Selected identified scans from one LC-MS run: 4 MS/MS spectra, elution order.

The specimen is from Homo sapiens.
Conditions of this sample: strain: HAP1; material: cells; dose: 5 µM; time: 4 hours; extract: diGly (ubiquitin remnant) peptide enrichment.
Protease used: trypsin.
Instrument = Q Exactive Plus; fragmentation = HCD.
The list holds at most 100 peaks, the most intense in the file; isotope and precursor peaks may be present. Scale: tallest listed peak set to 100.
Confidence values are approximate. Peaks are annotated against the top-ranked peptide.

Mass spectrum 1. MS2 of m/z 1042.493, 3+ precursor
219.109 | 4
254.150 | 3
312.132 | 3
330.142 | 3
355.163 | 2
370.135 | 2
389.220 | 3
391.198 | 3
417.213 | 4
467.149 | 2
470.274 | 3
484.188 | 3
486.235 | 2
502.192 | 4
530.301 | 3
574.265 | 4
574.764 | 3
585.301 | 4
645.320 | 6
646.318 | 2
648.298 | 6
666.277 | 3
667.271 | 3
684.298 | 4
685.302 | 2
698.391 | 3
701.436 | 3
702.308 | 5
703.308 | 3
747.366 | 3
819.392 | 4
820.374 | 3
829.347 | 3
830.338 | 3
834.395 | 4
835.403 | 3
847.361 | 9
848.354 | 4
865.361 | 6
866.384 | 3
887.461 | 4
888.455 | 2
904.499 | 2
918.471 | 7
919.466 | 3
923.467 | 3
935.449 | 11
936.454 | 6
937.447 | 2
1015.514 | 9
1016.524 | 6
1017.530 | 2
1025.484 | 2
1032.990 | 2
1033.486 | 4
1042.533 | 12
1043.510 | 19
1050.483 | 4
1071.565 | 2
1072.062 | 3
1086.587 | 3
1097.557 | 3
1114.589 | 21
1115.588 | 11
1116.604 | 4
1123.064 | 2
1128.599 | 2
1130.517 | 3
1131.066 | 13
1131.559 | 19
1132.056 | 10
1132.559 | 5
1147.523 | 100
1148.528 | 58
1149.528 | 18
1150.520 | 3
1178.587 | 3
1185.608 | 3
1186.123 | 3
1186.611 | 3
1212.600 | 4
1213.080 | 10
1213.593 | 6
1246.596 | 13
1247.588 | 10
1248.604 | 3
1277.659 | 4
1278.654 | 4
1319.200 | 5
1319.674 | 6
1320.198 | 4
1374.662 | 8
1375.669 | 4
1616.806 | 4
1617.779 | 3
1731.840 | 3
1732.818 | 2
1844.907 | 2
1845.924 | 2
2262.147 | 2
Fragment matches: 254.150: int. PVG; 312.132: b4-18; 330.142: b4; 370.135: b5-17; 391.198: y3; 417.213: int. YPVG; 470.274: int. K[GG]QV; 484.188: b6-18; 486.235: int. DK[GG]Q; 502.192: b6; 530.301: int. PVGYL; 574.265: y10^2+; 574.764: y10^2+ 13C; 585.301: int. DK[GG]QV; 648.298: y5; 684.298: b8-18; 685.302: b8-18 13C; 702.308: b8; 703.308: b8 13C; 747.366: y6; 834.395: y7; 835.403: y7 13C; 847.361: b9-18; 865.361: b9; 935.449: y8; 936.454: y8 13C; 1032.990: y17^2+; 1033.486: y17^2+ 13C; 1050.483: y9; 1130.517: y10-17; 1131.066: y19^2+; 1131.559: y19^2+ 13C; 1132.056: y19^2+ 13C2; 1132.559: y19^2+ 13C3; 1147.523: y10; 1148.528: y10 13C; 1149.528: y10 13C2; 1212.600: y20^2+; 1246.596: y11; 1374.662: y12; 1375.669: y12 13C; 1616.806: y13; 1731.840: y14; 1844.907: y15; 1845.924: y15 13C
Top hit: GSGQGDSLYPVGYLDK[GG]QVPDTSVQETDR - secure
Intensity explained: 60%; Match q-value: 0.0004

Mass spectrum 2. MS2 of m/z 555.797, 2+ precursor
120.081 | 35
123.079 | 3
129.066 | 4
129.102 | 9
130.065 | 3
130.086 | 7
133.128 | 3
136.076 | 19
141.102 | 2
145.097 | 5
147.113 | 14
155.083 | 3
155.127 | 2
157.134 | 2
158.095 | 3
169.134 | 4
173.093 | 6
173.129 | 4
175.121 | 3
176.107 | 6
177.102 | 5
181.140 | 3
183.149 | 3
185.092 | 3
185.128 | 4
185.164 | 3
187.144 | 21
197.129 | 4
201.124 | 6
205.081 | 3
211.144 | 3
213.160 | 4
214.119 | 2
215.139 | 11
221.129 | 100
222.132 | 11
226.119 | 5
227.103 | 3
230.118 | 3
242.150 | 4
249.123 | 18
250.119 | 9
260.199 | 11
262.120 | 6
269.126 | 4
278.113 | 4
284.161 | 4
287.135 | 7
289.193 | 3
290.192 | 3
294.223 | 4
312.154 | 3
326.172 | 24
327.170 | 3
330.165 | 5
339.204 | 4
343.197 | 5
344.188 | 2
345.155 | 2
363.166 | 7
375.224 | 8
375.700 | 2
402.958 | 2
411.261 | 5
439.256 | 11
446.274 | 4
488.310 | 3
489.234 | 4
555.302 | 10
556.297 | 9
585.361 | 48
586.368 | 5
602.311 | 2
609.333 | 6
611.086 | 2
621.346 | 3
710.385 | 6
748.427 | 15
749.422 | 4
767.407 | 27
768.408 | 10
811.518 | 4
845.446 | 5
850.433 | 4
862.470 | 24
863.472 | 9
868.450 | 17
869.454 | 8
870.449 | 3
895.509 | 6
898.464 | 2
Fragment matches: 120.081: Imm-F; 129.102: y1-18; 130.086: y1-17; 136.076: Imm-Y; 147.113: y1; 183.149: int. PL-28; 211.144: int. PL; 221.129: a2; 222.132: a2 13C; 249.123: b2; 250.119: int. NY-28; 260.199: y2; 262.120: int. FN; 278.113: int. NY; 326.172: int. PLD; 345.155: b3-18; 363.166: b3; 375.224: y3; 439.256: int. PLDL; 488.310: y4; 489.234: int. YPLD; 585.361: y5; 586.368: y5 13C; 748.427: y6; 845.446: y7-17; 862.470: y7; 863.472: y7 13C
Top hit: TFNYPLDLK - secure
Intensity explained: 56%; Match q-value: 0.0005

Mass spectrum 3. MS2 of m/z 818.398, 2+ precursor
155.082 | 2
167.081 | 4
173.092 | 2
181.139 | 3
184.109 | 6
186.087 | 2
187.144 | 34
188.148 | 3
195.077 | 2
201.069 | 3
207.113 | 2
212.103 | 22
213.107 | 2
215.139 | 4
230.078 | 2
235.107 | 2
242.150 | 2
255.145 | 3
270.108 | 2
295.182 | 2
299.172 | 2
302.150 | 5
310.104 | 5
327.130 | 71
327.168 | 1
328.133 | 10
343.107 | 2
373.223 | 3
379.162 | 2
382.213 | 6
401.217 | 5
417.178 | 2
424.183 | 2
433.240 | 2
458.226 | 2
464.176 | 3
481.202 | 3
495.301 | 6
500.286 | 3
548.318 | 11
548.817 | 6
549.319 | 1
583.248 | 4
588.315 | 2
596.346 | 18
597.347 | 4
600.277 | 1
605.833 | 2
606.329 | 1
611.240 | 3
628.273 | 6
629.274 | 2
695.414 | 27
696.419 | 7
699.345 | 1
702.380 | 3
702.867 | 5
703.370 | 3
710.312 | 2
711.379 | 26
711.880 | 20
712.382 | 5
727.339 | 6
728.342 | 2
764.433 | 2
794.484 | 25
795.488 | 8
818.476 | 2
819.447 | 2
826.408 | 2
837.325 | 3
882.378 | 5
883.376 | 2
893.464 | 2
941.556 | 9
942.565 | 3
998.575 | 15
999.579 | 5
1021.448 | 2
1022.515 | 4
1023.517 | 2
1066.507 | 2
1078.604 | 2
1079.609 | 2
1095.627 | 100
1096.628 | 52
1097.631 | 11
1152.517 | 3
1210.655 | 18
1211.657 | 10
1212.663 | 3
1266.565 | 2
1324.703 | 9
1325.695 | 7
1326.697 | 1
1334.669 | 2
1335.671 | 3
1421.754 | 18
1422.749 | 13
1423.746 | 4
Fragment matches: 155.082: b2-18; 173.092: b2; 433.240: y4; 764.433: y7; 893.464: y8; 1022.515: y9; 1023.517: y9 13C
Top hit: TAC[+125.0477]NVEEAFINTAK - probable

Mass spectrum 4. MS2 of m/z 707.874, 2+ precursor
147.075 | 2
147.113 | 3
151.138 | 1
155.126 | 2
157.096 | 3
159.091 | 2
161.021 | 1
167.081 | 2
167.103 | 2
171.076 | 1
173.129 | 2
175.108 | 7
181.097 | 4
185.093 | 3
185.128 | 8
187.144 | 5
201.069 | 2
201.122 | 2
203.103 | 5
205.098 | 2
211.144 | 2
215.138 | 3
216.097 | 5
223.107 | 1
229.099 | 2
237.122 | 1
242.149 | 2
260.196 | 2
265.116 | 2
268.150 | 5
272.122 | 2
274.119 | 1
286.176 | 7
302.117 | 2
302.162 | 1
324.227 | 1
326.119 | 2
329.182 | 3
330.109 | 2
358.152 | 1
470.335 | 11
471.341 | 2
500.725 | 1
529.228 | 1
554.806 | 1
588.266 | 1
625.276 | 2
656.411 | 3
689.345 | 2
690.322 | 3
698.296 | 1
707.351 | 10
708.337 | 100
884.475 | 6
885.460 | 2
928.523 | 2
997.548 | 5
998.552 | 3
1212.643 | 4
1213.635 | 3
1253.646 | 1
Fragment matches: 147.113: y1; 159.091: Imm-W; 175.108: a2; 185.093: b2-18; 203.103: b2; 260.196: y2; 272.122: b3-18; 324.227: int. PLL; 329.182: int. SQL; 470.335: y4; 471.341: y4 13C; 625.276: int. LC[+125.0477]WP; 656.411: y5; 884.475: y6; 997.548: y7; 998.552: y7 13C; 1212.643: y9
Top hit: TTSQLC[+125.0477]WPLLK - probable